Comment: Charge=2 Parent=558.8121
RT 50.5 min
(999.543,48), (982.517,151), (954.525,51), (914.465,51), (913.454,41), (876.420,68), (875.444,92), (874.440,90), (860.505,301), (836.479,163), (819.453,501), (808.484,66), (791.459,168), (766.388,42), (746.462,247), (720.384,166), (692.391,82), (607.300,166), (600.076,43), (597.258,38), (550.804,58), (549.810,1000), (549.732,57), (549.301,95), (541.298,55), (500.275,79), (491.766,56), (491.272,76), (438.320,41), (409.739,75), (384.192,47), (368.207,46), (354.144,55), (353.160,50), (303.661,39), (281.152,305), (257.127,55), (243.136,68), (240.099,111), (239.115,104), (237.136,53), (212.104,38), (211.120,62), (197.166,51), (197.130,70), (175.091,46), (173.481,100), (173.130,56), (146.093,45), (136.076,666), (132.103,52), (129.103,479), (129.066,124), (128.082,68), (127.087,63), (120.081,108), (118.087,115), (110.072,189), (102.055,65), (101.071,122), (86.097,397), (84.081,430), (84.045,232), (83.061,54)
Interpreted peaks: 118.087 [y1 +V] | 281.152 [y2 +Y] | 746.462 [y6] | 860.505 [y7 +N] | 257.127 [b2 +QQ] | 836.479 [b7] | 999.543 [b8 +Y] | 500.275 [b8(2+)] | 239.115 [b2-H2O] | 240.099 [b2-NH3] | 353.160 [b3-H2O] | 354.144 [b3-NH3] | 607.300 [b5-NH3] | 303.661 [b5-H2O(2+)] | 720.384 [b6-NH3] | 819.453 [b7-NH3] | 409.739 [b7-H2O(2+)] | 982.517 [b8-NH3] | 491.272 [b8-H2O(2+)] | 491.766 [b8-NH3(2+)] | 101.071 [a1] | 808.484 [a7] | 549.810 [precursor-H2O(2+)] | 212.104 [internal-NP] | 368.207 [internal-NPR] | 84.045 [imm. Q-NH3] | 86.097 [imm. L/I] | 136.076 [imm. Y]
Best candidate: QQNPRLVYV (almost certain)
Mass error: +0.8 ppm; Intensity explained: 62%; Backbone bonds with an ion: 4 of 8; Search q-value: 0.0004; Organism: Homo sapiens; Measured neutral mass: 1115.610 Da; Residues whose order the peaks leave open: P4-V7

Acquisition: Species of origin: Homo sapiens. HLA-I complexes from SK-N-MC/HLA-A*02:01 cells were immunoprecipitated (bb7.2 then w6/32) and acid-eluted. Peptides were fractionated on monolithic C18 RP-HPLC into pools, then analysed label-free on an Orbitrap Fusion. Sample details: run type: fraction series; strain: SK-N-MC expressing HLA-A*02:01; material: cells; health: Ewing sarcoma; treatment: interferon gamma; dose: 100 IU/mL; time: 24 h; extract: HLA class I peptides (bb7.2 immunoprecipitation); fraction: 8. Keep in mind that nobody digested this sample with a protease before measuring it. Instrument: Orbitrap Fusion; fragmentation: HCD.